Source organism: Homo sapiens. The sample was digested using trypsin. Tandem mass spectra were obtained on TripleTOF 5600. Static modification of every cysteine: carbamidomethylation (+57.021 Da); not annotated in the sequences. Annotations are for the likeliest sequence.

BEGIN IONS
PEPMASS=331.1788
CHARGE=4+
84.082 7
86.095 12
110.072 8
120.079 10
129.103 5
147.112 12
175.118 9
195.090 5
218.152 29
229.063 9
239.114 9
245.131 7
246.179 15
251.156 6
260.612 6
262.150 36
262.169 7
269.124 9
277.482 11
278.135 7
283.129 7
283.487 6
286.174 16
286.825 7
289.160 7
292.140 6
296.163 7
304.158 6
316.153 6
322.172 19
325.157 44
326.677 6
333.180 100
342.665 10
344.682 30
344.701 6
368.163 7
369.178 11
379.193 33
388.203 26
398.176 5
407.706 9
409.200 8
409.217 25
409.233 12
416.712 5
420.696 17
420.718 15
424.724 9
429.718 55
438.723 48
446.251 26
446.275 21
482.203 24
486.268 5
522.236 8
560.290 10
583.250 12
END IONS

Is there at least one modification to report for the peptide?
Nope.

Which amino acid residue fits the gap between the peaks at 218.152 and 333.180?
Peak-to-peak difference 115.028; matches aspartate (D), residue mass 115.027.

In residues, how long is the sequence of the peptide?
It contains 12 residues.

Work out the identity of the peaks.
333.180 y3 | 429.718 b8-H2O^2 | 438.723 b8^2 | 379.193 b7-H2O^2 | 344.682 b6^2 | 218.152 y2 | 388.203 b7^2 | 86.095 L/I immonium | 147.112 y1 | 560.290 b5 | 239.114 internal TH | 110.072 H immonium | 245.131 b4^2 | 84.082 K-NH3 immonium | 326.677 parent-H2O^4 | 251.156 b2 | 316.153 y3-NH3 | 129.103 y1-H2O | 486.268 b9-H2O^2

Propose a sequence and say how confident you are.
HLTHAQSTLDAK (secure, 99%)

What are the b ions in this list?
b2, b4, b5, b6, b7 and b8.